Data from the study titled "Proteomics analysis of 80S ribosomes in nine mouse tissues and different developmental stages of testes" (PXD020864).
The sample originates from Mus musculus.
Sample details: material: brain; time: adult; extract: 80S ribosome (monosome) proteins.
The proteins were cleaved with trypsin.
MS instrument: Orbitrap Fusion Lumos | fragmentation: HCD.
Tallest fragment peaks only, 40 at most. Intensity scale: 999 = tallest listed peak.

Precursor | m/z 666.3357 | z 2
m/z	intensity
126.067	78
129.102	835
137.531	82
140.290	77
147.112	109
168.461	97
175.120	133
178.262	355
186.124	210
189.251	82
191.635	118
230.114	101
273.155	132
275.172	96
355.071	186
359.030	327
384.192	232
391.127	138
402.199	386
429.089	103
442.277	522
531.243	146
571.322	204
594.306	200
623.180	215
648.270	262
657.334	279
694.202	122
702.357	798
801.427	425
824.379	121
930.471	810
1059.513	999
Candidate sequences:
1) SGKEEVMEGPLR: 0.99
Molecular formula: C55H94N16O20S; Theoretical neutral mass: 1330.6551 Da; Precursor error: +1.3 ppm; Matched intensity: 61%; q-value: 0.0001; Protein match: Intercellular adhesion molecule 5 (Icam5, Q60625); Protein positions: 529-540; Precursor neutral mass: 1330.657 Da; Stretches of unproven order: S1-G2, G9-L11
Identified fragments: 1059.513 = y9, 930.471 = y8, 702.357 = y6, 442.277 = y4, 801.427 = y7, 402.199 = b4, 657.334 = precursor-H2O^2, 384.192 = b4-H2O, 186.124 = internal GK, 571.322 = y5, 594.306 = y10^2, 531.243 = b5, 175.120 = y1, 273.155 = b3